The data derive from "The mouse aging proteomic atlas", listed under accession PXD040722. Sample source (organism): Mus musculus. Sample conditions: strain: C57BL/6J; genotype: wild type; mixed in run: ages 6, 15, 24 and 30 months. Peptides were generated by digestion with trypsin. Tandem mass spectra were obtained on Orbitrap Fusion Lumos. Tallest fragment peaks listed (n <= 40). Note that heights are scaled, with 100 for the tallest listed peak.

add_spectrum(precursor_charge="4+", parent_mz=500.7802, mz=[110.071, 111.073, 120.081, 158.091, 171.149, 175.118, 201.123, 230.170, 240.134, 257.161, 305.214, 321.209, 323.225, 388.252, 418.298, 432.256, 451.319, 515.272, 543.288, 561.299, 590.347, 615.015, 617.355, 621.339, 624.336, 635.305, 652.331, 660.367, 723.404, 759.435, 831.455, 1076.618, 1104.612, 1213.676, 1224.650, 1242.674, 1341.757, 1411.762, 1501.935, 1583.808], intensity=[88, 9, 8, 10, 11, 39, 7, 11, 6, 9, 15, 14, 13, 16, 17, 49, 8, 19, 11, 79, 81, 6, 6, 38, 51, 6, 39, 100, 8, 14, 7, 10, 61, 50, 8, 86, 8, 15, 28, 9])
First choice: [TMTpro]-IGDFRPNHVVEGTVR (prob. 0.99)
Modifications: a TMTpro tag on the N-terminus
Chemical formula: C82[13C]7H143N25[15N]2O25
Error: -0.4 ppm
Share of listed intensity explained: 63%
Bonds covered: 8 of 14
Measured neutral mass: 1999.092 Da
Residues the ladder does not order: G2-D3, F4-N7, G12-V14
Peak identities:
| m/z | ion |
|---|---|
| 175.12 | y1 |
| 432.26 | y4 |
| 561.30 | y5 |
| 660.37 | y6 |
| 759.44 | y7 |
| 418.30 | b1 |
| 590.35 | b3 |
| 1104.61 | b7 |
| 621.34 | b8++ |
| 158.09 | y1-NH3 |
| 257.16 | y2-NH3 |
| 543.29 | y5-H2O |
| 1224.65 | b8-NH3 |
| 1076.62 | a7 |
| 201.12 | internal-TV |
| 515.27 | internal-FRPN |
| 110.07 | imm. H |
| 120.08 | imm. F |
| 305.21 | tag ion |
| 111.07 | imm. H isotope |